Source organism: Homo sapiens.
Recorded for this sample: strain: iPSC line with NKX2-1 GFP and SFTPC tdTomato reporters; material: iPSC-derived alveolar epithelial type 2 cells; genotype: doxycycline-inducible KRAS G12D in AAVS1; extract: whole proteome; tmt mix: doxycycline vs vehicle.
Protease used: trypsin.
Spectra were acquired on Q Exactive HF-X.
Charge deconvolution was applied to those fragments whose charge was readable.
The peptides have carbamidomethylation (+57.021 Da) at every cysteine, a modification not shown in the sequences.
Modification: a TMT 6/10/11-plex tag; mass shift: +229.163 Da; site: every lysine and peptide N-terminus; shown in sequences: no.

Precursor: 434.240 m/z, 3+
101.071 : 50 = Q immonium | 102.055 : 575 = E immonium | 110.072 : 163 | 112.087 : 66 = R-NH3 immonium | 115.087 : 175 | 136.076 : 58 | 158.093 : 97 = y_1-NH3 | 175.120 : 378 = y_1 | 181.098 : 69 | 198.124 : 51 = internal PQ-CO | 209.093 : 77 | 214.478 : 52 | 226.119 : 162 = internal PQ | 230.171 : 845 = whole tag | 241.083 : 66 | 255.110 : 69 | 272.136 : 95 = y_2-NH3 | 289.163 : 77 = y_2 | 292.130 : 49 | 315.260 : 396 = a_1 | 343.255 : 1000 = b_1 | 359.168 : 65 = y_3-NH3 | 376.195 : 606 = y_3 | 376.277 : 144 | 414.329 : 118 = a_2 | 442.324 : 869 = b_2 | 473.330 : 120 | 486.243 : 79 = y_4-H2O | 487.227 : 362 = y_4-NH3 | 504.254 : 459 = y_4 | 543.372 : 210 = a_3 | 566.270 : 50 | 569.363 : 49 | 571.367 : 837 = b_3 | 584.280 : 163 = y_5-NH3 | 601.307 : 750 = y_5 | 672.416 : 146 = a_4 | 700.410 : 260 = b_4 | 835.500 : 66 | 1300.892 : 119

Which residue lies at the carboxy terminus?
It is arginine (R).

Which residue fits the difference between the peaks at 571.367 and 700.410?
That is a gap of 129.043, so it matches glutamate (E) (residue mass 129.043).

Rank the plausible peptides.
IVEEPQSNR
Match confidence: confident

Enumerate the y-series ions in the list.
y1, y2, y3, y4 and y5.

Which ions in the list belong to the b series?
b1, b2, b3 and b4.

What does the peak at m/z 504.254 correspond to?
The m/z 504.254 peak is y_4, meaning the last 4 residues (QSNR), charge 1+.